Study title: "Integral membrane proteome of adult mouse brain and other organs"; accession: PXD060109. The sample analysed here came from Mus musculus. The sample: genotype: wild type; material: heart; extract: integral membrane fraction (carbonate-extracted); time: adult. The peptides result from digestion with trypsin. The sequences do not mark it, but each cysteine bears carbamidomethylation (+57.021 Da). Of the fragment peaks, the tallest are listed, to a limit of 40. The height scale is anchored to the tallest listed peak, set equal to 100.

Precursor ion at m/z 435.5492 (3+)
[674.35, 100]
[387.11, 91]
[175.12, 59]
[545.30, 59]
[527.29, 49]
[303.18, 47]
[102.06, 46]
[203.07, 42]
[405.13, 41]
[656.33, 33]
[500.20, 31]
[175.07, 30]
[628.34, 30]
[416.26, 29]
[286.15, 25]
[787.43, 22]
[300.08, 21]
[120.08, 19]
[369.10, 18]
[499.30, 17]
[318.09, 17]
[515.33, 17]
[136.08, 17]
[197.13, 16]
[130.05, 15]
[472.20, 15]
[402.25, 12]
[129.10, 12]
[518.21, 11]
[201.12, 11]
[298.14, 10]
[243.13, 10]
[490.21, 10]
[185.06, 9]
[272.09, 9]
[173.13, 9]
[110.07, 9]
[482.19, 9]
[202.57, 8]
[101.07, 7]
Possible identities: {"DSDSILET[Formyl]LQR": "highly likely"}
Modifications: formylation on T8; Elemental formula: C53H89N15O23; Calculated mass: 1303.6256 Da; Mass error: +0.2 ppm; Explained intensity: 78%; Bond coverage: 9 of 10; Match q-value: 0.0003; Order not shown by the fragments: D1-S2
Identified fragments:
  101.07 Q immonium
  102.06 E immonium
  173.13 internal-SI-CO
  175.07 a2
  175.12 y1
  185.06 b2-H2O
  201.12 internal-SI
  203.07 b2
  243.13 internal-LE
  286.15 y2-NH3
  300.08 b3-H2O
  303.18 y2
  318.09 b3
  387.11 b4-H2O
  405.13 b4
  416.26 y3
  490.21 a5
  500.20 b5-H2O
  518.21 b5
  527.29 y4-H2O
  545.30 y4
  656.33 y5-H2O
  674.35 y5
  787.43 y6